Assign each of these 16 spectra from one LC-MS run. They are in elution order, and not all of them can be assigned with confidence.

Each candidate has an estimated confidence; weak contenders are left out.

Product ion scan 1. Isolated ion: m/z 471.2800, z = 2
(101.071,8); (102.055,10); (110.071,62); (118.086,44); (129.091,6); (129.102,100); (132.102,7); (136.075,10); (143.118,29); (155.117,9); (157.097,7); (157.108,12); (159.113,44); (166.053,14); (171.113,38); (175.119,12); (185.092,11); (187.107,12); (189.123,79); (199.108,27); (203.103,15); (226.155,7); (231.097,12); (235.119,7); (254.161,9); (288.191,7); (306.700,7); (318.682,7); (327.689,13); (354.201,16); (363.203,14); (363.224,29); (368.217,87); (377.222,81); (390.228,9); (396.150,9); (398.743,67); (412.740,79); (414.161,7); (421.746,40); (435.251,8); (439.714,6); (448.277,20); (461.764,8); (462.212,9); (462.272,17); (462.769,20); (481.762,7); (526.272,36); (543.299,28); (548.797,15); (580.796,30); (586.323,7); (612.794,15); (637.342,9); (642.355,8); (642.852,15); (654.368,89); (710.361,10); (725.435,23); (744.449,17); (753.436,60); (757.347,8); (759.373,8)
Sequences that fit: {"RPNGTKVAV": "90%"}
Cleavages seen: 5 of 8
Explained peaks:
  654.368 b6
  368.217 b7-H2O++
  377.222 b7++
  412.740 b8++
  189.123 y2
  753.436 b7
  118.086 y1
  171.113 y2-H2O
  526.272 b5
  462.769 precursor-NH3++
  462.272 precursor-H2O++
  327.689 b6++
  254.161 b2
  637.342 b6-NH3
  318.682 b6-H2O++
  288.191 y3

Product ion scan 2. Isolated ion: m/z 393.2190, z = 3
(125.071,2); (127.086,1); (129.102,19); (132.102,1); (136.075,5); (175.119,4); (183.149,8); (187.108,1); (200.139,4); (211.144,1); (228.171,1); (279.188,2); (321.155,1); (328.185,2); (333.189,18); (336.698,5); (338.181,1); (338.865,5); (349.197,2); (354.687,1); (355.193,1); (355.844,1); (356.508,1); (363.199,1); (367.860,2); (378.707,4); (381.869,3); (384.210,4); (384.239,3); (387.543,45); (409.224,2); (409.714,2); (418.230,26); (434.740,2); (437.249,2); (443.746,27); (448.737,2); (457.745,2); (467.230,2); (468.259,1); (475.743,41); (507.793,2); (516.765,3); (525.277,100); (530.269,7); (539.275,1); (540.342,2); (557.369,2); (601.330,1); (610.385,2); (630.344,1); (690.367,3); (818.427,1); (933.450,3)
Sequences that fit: unidentified

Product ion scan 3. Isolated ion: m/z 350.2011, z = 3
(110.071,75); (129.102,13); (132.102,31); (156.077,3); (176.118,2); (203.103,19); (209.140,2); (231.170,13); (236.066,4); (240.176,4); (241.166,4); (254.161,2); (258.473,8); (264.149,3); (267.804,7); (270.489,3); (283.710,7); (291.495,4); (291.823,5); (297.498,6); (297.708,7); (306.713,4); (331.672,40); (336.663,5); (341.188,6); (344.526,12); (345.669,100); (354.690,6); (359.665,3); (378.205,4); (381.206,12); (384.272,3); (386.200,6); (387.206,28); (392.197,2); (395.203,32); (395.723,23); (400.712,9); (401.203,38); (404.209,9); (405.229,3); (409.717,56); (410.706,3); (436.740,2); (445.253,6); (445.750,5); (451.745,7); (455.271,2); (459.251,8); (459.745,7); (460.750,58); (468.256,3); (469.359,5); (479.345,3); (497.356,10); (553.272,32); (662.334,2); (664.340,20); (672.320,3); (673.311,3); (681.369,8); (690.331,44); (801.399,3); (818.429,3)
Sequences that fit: {"KVGAGGGHPGVI": "90%"}
Cleavages seen: 5 of 11
Explained peaks:
  110.071 imm(H)
  460.750 y11++
  409.717 b10++
  401.203 b10-NH3++
  132.102 y1
  231.170 y2
  381.206 b9++
  344.526 precursor-NH3+++
  400.712 b10-H2O++
  459.251 b11++
  818.429 b10
  801.399 b10-NH3
  264.149 b7++

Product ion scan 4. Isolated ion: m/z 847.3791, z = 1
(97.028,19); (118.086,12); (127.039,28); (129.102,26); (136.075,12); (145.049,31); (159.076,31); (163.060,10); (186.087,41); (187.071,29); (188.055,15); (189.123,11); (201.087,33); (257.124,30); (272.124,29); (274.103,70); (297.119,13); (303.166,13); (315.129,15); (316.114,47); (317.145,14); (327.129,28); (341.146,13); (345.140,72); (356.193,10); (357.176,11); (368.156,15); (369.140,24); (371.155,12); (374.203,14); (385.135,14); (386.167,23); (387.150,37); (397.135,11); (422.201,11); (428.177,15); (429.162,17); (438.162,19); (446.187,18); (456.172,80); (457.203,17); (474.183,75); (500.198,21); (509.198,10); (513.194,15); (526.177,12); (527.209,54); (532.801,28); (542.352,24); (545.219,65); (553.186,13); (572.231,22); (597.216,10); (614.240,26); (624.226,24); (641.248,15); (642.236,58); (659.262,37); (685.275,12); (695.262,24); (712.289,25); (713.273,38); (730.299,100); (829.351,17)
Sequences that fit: {"SADAEANAV": "98%"}
Cleavages seen: 7 of 8
Explained peaks:
  730.299 b8
  456.172 b5-H2O
  474.183 b5
  345.140 b4
  274.103 b3
  545.219 b6
  642.236 b7-NH3
  527.209 b6-H2O
  316.114 DAE internal
  186.087 AN internal
  713.273 b8-NH3
  659.262 b7
  387.150 ADAE internal
  201.087 AE internal
  159.076 b2
  257.124 ANA internal
  187.071 AD internal
  272.124 AEA internal
  327.129 b4-H2O
  712.289 b8-H2O
  386.167 AEAN internal
  446.187 a5
  641.248 b7-H2O
  315.129 EAN internal
  317.145 a4
  374.203 y4
  303.166 y3
  297.119 EAN-H2O internal
  118.086 y1
  357.176 y4-NH3
  189.123 y2
  356.193 y4-H2O

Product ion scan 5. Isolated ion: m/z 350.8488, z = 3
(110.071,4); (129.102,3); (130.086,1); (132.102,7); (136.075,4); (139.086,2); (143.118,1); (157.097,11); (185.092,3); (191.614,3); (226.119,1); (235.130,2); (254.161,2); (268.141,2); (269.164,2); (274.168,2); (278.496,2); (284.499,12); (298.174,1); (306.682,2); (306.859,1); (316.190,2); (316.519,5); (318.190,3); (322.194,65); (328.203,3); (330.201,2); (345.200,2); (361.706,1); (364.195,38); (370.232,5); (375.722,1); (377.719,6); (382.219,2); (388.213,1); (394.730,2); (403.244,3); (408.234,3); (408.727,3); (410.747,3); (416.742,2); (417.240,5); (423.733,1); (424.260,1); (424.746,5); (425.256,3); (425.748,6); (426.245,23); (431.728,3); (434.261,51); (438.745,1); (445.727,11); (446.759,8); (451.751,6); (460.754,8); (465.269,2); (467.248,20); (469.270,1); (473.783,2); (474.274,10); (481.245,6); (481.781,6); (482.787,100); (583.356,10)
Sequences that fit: unknown

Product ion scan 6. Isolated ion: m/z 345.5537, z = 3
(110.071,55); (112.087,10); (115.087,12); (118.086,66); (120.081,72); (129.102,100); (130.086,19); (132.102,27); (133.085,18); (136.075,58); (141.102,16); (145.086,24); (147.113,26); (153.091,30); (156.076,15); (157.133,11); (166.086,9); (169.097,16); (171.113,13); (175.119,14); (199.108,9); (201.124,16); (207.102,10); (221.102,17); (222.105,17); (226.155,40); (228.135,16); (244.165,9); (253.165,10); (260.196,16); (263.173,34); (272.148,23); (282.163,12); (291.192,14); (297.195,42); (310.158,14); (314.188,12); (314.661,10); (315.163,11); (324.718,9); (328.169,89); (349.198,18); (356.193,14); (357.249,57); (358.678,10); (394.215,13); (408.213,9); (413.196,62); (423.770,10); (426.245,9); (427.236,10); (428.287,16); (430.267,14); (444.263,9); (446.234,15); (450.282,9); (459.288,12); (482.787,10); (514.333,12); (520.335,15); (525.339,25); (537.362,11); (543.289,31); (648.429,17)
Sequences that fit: {"HRLLKPTAV": "70%", "none of these": "30%"}
Explained peaks:
  118.086 y1
  110.071 imm(H)
  648.429 b5
  520.335 b4
  171.113 y2-H2O
  459.288 b8++
  112.087 imm(R-NH3)
  423.770 b7++
  324.718 b5++
  450.282 b8-H2O++

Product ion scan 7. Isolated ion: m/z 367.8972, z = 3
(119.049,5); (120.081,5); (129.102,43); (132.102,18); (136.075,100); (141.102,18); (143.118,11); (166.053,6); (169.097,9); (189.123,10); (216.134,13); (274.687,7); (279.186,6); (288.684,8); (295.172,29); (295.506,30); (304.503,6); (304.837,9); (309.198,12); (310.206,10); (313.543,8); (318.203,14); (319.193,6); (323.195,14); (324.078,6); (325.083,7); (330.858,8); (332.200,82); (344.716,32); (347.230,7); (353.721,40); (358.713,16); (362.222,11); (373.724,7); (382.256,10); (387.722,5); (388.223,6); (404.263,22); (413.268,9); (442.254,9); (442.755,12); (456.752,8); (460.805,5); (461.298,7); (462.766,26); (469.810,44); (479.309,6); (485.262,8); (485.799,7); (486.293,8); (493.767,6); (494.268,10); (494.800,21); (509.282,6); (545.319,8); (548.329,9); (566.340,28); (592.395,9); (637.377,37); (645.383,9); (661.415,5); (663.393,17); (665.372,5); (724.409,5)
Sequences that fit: {"KPRPPPLSPL": "70%", "none of these": "30%"}
Explained peaks:
  132.102 y1
  362.222 precursor-NH3+++
  382.256 b3
  288.684 b5++
  461.298 b4-H2O
  485.799 b9++
  479.309 b4

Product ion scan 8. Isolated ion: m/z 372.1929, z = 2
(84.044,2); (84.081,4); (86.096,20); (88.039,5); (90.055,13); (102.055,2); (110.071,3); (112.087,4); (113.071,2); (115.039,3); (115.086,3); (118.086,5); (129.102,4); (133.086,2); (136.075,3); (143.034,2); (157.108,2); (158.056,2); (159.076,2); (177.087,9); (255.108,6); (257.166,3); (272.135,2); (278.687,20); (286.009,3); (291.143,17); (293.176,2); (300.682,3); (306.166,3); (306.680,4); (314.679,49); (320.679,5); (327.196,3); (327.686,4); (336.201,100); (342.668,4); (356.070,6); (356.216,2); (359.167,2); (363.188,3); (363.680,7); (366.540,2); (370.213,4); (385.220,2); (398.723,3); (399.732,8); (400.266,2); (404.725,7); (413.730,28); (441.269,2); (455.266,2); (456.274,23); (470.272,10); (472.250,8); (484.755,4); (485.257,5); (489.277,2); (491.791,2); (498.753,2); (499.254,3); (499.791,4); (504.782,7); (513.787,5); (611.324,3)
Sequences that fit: no peptide assigned

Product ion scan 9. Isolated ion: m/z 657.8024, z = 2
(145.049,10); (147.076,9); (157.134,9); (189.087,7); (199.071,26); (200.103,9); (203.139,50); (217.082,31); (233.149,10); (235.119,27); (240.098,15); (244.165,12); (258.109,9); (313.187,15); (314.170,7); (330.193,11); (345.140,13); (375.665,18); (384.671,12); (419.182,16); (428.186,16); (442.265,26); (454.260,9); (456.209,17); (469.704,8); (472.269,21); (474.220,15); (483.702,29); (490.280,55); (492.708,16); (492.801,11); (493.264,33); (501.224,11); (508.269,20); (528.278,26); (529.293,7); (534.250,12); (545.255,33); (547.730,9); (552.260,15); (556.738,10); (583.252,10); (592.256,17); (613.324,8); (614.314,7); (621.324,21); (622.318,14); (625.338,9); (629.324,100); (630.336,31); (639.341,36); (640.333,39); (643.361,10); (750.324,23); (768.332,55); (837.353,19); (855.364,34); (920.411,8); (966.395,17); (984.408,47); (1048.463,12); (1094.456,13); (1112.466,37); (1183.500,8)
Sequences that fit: {"HPLGM(+15.99)SESEQAL": "95%"}
Cleavages seen: 7 of 11
Explained peaks:
  768.332 b7
  203.139 y2
  984.408 b9
  1112.466 b10
  855.364 b8
  217.082 SE internal
  483.702 b9-H2O++
  235.119 b2
  199.071 SE-H2O internal
  750.324 b7-H2O
  837.353 b8-H2O
  375.665 b7-H2O++
  592.256 b11++
  966.395 b9-H2O
  419.182 b8-H2O++
  428.186 b8++
  492.708 b9++
  240.098 EQ-H2O internal
  552.260 b5
  313.187 y3-H2O
  1094.456 b10-H2O
  345.140 SEQ internal
  1048.463 b10-CH4SO
  384.671 b7++
  534.250 b5-H2O
  330.193 b3-H2O
  583.252 b11-H2O++
  556.738 b10++
  200.103 QA internal
  258.109 EQ internal
  547.730 b10-H2O++
  1183.500 b11
  920.411 b9-CH4SO
  314.170 y3-NH3
  189.087 SE-CO internal

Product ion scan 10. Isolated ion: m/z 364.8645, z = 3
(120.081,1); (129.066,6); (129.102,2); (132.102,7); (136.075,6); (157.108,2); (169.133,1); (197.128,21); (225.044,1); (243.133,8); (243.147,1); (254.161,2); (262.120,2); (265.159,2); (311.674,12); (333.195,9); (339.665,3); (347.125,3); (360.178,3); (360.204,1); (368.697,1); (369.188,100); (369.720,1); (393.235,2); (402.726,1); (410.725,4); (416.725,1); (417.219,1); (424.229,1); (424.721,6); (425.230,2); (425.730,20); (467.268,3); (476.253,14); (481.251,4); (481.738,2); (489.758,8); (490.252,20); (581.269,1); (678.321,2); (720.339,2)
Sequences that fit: unidentified

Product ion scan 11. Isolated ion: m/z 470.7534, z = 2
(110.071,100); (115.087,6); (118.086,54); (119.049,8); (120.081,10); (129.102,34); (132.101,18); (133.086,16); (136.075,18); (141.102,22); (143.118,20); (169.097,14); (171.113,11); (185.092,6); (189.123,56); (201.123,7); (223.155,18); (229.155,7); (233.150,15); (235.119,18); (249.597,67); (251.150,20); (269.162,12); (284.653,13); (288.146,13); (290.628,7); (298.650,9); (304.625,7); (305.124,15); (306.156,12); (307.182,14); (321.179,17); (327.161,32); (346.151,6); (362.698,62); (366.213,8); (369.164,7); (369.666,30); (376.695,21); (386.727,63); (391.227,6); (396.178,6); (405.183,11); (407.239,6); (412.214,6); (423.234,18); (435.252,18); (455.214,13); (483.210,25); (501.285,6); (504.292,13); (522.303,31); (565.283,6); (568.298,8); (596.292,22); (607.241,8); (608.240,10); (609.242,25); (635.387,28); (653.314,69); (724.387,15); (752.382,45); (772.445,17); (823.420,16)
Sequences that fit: {"(-17.03)-QPHHIGVAV": "90%"}
Cleavages seen: 6 of 8
Explained peaks:
  110.071 imm(H)
  653.314 b6
  189.123 y2
  118.086 y1
  752.382 b7
  327.161 b6++
  483.210 b4
  596.292 b5
  376.695 b7++
  823.420 b8
  724.387 a7
  455.214 a4
  171.113 y2-H2O
  298.650 b5++
  568.298 a5
  412.214 b8++
  346.151 b3
  407.239 HIGV internal

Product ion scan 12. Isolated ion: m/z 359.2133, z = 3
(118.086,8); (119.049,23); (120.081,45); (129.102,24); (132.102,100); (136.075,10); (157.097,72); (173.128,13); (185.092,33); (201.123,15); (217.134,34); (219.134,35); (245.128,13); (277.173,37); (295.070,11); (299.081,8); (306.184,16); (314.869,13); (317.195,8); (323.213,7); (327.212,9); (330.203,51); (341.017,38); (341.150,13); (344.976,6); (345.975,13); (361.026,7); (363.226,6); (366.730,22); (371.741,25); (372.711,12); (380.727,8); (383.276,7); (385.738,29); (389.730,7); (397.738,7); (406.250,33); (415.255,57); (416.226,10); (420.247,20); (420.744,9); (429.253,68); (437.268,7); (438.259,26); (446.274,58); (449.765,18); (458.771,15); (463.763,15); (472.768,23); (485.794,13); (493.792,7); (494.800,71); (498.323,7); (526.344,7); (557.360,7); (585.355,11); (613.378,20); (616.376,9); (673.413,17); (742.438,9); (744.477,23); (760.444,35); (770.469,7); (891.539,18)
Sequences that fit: {"SPFKRQLSL": "98%"}
Cleavages seen: 7 of 8
Explained peaks:
  132.102 y1
  157.097 a2
  494.800 y8++
  429.253 b7++
  446.274 y7++
  330.203 y8+++
  120.081 imm(F)
  219.134 y2
  217.134 PF-CO internal
  185.092 b2
  472.768 b8++
  744.477 y6
  420.247 b7-H2O++
  891.539 y7
  201.123 y2-H2O
  463.763 b8-H2O++
  245.128 PF internal
  485.794 y8-H2O++
  372.711 b6++
  616.376 y5
  420.744 b7-NH3++
  526.344 KRQL internal
  437.268 y7-H2O++
  770.469 PFKRQL internal

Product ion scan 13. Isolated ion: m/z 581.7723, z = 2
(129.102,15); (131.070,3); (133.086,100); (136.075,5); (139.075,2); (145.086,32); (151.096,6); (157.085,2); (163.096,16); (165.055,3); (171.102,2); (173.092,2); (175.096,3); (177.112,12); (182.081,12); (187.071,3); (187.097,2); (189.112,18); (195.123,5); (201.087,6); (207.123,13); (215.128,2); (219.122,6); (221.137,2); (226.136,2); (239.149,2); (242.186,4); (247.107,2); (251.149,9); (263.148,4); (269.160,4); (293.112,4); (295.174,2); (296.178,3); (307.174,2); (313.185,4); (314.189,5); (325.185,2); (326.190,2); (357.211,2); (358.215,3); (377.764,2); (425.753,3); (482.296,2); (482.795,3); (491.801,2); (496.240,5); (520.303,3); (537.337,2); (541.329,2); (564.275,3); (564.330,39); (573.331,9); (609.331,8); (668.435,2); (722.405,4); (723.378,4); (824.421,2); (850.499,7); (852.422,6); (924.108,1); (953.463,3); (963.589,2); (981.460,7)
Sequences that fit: no confident match

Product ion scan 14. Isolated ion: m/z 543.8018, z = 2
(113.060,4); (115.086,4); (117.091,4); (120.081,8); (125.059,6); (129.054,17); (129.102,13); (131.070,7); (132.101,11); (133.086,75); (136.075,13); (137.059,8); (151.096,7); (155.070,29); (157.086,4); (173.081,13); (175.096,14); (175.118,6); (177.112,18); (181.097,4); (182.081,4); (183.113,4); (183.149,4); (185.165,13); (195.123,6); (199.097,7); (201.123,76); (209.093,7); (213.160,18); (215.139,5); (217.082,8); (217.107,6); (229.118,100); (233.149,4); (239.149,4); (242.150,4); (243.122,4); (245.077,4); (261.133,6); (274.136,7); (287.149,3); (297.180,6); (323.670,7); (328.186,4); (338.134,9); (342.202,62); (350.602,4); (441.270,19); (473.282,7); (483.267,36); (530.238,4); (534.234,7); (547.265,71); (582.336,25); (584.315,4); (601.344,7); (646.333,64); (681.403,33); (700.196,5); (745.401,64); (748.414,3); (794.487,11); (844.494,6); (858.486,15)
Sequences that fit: {"DLLVVPM(+15.99)QR": "95%"}
Cleavages seen: 5 of 8
Explained peaks:
  229.118 b2
  201.123 a2
  547.265 y4
  646.333 y5
  745.401 y6
  342.202 b3
  483.267 y4-CH4SO
  681.403 y6-CH4SO
  582.336 y5-CH4SO
  441.270 b4
  213.160 LV internal
  858.486 y7
  185.165 LV-CO internal
  794.487 y7-CH4SO
  323.670 y5++
  274.136 y4++
  175.118 y1
  530.238 y4-NH3

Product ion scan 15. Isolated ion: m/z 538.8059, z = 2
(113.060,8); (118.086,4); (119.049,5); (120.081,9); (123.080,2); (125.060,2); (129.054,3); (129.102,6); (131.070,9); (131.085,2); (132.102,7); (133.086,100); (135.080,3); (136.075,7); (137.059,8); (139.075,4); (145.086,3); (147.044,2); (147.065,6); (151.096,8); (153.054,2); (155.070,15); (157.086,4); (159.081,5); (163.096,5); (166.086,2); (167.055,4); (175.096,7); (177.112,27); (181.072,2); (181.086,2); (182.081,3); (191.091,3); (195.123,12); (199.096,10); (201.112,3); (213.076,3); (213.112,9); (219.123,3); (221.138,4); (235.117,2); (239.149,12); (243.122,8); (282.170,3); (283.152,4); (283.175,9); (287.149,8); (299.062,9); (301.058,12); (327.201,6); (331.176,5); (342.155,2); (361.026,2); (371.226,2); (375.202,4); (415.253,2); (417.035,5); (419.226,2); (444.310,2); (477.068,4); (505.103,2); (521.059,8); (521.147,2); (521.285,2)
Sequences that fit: none found

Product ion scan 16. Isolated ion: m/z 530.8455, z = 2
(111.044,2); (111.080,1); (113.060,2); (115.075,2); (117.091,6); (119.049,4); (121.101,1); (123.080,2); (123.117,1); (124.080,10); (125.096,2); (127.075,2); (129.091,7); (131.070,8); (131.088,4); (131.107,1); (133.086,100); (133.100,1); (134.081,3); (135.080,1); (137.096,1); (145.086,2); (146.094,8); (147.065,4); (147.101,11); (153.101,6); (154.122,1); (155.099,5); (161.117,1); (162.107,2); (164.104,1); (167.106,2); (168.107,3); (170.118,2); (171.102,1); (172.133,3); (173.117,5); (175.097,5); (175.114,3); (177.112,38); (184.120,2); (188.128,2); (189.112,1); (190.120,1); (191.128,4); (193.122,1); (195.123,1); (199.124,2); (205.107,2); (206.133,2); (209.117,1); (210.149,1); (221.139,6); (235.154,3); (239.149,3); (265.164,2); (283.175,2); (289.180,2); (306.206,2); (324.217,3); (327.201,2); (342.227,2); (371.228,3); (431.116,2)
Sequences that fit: unassigned

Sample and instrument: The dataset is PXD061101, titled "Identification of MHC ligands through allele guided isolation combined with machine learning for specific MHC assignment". The sample is from Homo sapiens. The study tests how the acetonitrile concentration used to elute MHC class I ligands from C18 cartridges changes which ligands are recovered, including modified peptides and allele-specific ligands. Immunoprecipitated MHC eluates from one cell line lysate were split and eluted with 5%, 20%, 35%, 50% acetonitrile or a sequential mix. The data also support a new MHC class I ligand prediction algorithm. The sample: strain: LP-1; material: cell line MHC class I immunopeptides; extract: 20% acetonitrile C18 elution. The peptides under study were measured in the absence of a protease digestion step. Instrument used: Q Exactive. Fragmentation used: HCD.